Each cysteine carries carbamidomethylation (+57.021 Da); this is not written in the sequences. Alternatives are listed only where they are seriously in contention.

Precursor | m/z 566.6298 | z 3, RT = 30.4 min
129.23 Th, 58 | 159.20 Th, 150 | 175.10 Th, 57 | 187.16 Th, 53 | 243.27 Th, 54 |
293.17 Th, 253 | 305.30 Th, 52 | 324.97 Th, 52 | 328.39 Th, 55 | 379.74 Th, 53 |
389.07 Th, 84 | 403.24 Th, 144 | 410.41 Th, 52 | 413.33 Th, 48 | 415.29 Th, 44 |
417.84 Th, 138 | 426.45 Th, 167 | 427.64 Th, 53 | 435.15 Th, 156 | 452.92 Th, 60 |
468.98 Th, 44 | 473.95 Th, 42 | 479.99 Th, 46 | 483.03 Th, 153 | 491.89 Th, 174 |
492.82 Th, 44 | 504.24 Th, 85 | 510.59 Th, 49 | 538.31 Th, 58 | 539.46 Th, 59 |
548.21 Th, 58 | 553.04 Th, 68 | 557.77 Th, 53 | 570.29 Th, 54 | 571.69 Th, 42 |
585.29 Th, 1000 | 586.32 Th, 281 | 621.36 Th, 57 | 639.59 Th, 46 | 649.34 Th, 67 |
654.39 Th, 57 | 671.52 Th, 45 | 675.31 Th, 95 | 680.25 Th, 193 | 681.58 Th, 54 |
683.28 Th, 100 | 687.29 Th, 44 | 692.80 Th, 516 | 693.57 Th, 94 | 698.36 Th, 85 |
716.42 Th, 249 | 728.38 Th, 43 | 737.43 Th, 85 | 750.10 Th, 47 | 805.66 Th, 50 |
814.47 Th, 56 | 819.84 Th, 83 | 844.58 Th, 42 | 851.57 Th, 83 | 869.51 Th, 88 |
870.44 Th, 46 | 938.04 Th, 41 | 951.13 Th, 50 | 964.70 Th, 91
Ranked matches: {"EAVKQAQNLMPQQGR": "90%"}
Elemental formula: C70H120N24O23S | Error: -0.2 ppm | Intensity explained: 45% | Bonds covered: 4 of 14 | Precursor neutral mass: 1696.868 Da
Peak assignments:
129.23 Th, 58 [n/a] | 159.20 Th, 150 [n/a] | 175.10 Th, 57 [y1] | 187.16 Th, 53 [n/a] | 243.27 Th, 54 [n/a] |
293.17 Th, 253 [y5(2+)] | 305.30 Th, 52 [n/a] | 324.97 Th, 52 [n/a] | 328.39 Th, 55 [n/a] | 379.74 Th, 53 [n/a] |
389.07 Th, 84 [n/a] | 403.24 Th, 144 [n/a] | 410.41 Th, 52 [n/a] | 413.33 Th, 48 [n/a] | 415.29 Th, 44 [y7(2+)] |
417.84 Th, 138 [n/a] | 426.45 Th, 167 [b8-H2O(2+)] | 427.64 Th, 53 [n/a] | 435.15 Th, 156 [b8(2+)] | 452.92 Th, 60 [n/a] |
468.98 Th, 44 [n/a] | 473.95 Th, 42 [n/a] | 479.99 Th, 46 [n/a] | 483.03 Th, 153 [b9-H2O(2+)] | 491.89 Th, 174 [b9(2+)] |
492.82 Th, 44 [n/a] | 504.24 Th, 85 [n/a] | 510.59 Th, 49 [n/a] | 538.31 Th, 58 [b5-H2O] | 539.46 Th, 59 [n/a] |
548.21 Th, 58 [n/a] | 553.04 Th, 68 [n/a] | 557.77 Th, 53 [n/a] | 570.29 Th, 54 [n/a] | 571.69 Th, 42 [n/a] |
585.29 Th, 1000 [y5] | 586.32 Th, 281 [y5 iso1] | 621.36 Th, 57 [n/a] | 639.59 Th, 46 [n/a] | 649.34 Th, 67 [n/a] |
654.39 Th, 57 [n/a] | 671.52 Th, 45 [n/a] | 675.31 Th, 95 [n/a] | 680.25 Th, 193 [n/a] | 681.58 Th, 54 [n/a] |
683.28 Th, 100 [n/a] | 687.29 Th, 44 [n/a] | 692.80 Th, 516 [n/a] | 693.57 Th, 94 [n/a] | 698.36 Th, 85 [y6-H2O] |
716.42 Th, 249 [y6] | 728.38 Th, 43 [n/a] | 737.43 Th, 85 [b7-H2O] | 750.10 Th, 47 [n/a] | 805.66 Th, 50 [n/a] |
814.47 Th, 56 [n/a] | 819.84 Th, 83 [n/a] | 844.58 Th, 42 [n/a] | 851.57 Th, 83 [b8-H2O] | 869.51 Th, 88 [b8] |
870.44 Th, 46 [b8 iso1] | 938.04 Th, 41 [n/a] | 951.13 Th, 50 [n/a] | 964.70 Th, 91 [n/a]

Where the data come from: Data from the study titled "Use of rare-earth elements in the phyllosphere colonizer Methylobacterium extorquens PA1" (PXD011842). The sample material stems from Methylorubrum extorquens PA1. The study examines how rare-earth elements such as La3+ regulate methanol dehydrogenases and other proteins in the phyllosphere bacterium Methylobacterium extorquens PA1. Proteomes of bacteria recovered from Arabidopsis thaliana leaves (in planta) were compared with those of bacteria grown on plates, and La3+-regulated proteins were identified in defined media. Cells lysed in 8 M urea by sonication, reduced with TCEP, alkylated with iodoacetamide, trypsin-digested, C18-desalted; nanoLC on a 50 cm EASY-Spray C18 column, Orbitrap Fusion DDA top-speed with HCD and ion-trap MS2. Sample conditions: strain: PA1; material: bacterial cells; setting: in planta (Arabidopsis thaliana phyllosphere). The peptides come from proteins digested with trypsin. The measurements used Orbitrap Fusion as the mass spectrometer and HCD for fragmentation. Fragments were measured at unit resolution, so match them within 0.5 m/z.